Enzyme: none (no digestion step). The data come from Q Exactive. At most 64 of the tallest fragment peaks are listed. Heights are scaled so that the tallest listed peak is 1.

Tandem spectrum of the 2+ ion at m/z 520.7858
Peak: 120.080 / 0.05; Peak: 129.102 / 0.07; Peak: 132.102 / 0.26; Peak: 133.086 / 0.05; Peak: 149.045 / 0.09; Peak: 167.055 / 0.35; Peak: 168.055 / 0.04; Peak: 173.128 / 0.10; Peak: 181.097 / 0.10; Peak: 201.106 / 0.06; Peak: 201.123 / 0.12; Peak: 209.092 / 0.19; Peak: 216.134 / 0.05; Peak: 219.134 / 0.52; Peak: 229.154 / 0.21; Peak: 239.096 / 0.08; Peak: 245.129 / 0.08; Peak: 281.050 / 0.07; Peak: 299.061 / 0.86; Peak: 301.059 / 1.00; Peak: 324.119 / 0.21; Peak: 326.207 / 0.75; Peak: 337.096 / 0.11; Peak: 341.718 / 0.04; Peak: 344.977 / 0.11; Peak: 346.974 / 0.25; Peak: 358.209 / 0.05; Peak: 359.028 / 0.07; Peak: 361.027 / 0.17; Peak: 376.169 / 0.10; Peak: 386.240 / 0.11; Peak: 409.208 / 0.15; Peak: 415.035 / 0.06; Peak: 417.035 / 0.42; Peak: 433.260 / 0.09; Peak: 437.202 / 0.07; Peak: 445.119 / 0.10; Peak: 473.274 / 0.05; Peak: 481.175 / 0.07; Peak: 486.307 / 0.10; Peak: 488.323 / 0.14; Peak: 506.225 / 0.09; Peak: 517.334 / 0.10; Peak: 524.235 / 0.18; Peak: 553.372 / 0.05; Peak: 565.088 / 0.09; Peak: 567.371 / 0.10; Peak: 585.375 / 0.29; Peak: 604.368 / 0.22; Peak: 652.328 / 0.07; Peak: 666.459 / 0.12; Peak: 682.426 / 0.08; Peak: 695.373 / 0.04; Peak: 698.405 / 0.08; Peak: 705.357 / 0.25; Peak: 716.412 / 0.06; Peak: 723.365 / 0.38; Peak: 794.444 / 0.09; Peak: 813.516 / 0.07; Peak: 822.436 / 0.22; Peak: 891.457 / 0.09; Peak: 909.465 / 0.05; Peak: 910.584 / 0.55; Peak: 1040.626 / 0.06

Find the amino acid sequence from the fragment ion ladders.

Taking the precursor at m/z 520.7858 with its charge of 2+, we get a neutral mass of 1039.557 Da.

y ions, from the C-terminus, starting at water plus a proton (19.018):
y1 132.102: +113.084 = L/I
y2 219.134: +87.032 = S
y ion 517.334: +298.200 = residues not identified by this step
y ion 604.368: +87.034 = S
MH+ minus the last y ion: 436.20 = residues not identified by this step

b-ion series, N-terminus onward, starting at 1.007 (a proton):
b2 209.092: +208.085 = possibly A + H (order not shown)
b3 324.119: +115.027 = D
b4 437.202: +113.083 = L/I
b5 524.235: +87.033 = S
b6 652.328: +128.093 = K
b7 723.365: +71.037 = A
b8 822.436: +99.071 = V
b9 909.465: +87.029 = S
The last b ion falls 113.09 short of MH+ minus water, which corresponds to L/I

Partial sequence: <gap 208.085>DLSKAVSL. Read L as L or I.

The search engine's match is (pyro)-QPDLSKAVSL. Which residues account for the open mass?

Gap 208.085 -> (pyro)-QP (208.085)
Peptide mass: 1039.555 Da (calculated).

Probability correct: 99%
Annotation: y1+ +L (132.102); y2+ +S (219.134); y5+ +KAV (517.334); y6+ +S (604.368); b2+ +(pyro)-QP (209.092); b3+ +D (324.119); b4+ +L (437.202); b5+ +S (524.235); b6+ +K (652.328); b7+ +A (723.365); b8+ +V (822.436); b9+ +S (909.465); y2-H2O+ (201.123); b5-H2O+ (506.225); b7-H2O+ (705.357); b9-H2O+ (891.457); a2+ (181.097); a4+ (409.208); a7+ (695.373); a8+ (794.444); internal SKAV (386.240)